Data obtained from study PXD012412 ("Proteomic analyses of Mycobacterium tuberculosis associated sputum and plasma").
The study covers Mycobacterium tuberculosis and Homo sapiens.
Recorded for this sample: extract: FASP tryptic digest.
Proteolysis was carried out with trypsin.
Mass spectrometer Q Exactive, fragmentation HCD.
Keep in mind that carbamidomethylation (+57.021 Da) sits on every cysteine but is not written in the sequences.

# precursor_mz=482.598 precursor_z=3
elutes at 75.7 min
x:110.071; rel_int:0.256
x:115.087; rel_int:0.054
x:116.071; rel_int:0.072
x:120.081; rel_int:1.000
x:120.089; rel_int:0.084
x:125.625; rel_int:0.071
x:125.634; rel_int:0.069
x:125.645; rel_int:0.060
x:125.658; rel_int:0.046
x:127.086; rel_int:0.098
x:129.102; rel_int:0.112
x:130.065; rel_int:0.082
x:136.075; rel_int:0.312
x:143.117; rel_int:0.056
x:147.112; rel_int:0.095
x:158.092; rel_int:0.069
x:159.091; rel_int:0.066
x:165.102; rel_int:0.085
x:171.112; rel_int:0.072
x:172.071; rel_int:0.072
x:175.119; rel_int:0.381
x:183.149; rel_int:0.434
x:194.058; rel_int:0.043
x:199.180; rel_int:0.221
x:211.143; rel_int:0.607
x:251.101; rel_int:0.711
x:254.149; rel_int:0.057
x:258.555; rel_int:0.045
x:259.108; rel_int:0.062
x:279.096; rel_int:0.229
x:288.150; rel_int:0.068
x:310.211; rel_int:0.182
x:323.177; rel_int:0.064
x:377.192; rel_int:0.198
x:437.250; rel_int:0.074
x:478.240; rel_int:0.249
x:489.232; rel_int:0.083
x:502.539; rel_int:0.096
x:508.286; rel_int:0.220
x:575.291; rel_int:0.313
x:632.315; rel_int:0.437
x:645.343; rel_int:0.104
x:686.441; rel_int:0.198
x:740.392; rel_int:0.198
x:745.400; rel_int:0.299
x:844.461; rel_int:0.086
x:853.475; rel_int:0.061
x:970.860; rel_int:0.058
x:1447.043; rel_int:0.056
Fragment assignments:
175.119: y1 +R
377.192: y3 +AM
478.240: y4 +T
575.291: y5 +P
288.150: y5^2+
632.315: y6 +G
745.400: y7 +L
844.461: y8 +V
279.096: b2 +DY
489.232: b4 +LP
158.092: y1-17
853.475: b8-18
251.101: a2
143.117: internal LG-28
171.112: internal LG
183.149: internal LP-28
211.143: internal LP
310.211: internal PLV
136.075: Imm-Y
Rank 1: DYLPLVLGPTAMR
Confidence: 99%
Competing matches: none
Modifications: none
Theoretical neutral mass: 1444.7748 Da
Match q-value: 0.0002
Organism: Homo sapiens
Precursor neutral mass: 1444.772 Da
Residues the ladder does not order: D1-Y2, L3-P4, A11-M12